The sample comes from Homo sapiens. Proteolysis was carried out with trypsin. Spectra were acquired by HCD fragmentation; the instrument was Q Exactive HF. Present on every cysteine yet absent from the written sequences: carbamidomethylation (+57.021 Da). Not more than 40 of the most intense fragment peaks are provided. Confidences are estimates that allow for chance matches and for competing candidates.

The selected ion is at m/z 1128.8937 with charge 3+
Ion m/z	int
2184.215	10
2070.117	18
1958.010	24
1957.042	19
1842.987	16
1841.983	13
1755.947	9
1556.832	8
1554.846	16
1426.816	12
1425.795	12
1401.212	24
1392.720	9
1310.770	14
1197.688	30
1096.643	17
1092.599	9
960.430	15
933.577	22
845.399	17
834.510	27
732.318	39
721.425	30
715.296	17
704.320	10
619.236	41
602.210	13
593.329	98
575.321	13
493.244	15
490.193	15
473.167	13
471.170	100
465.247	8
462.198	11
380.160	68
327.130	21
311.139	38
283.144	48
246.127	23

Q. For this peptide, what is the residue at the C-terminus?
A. K, that is, lysine.

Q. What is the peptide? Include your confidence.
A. FYCLPDNYEIIDSSLEDITYVLKPTFTK (99%)

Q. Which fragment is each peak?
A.
593.329  y5
721.425  y6
834.510  y7
933.577  y8
1096.643  y9
1197.688  y10
1310.770  y11
1425.795  y12
1554.846  y13
1841.983  y16
2070.117  y18
1401.212  y24++
311.139  b2
471.170  b3
575.321  y5-H2O
283.144  a2
327.130  int. PDN
490.193  int. PDNY
619.236  int. PDNYE
732.318  int. PDNYEI
1842.987  y16 13C

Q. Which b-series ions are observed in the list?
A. b2 and b3.

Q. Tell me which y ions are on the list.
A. y5, y6, y7, y8, y9, y10, y11, y12, y13, y16, y18 and y24.

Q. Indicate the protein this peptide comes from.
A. Ubiquitin carboxyl-terminal hydrolase 39 (USP39, Q53GS9), residues 172 to 199.

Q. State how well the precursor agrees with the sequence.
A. That is an error of +2.1 ppm, since the calculated m/z is 1128.8914.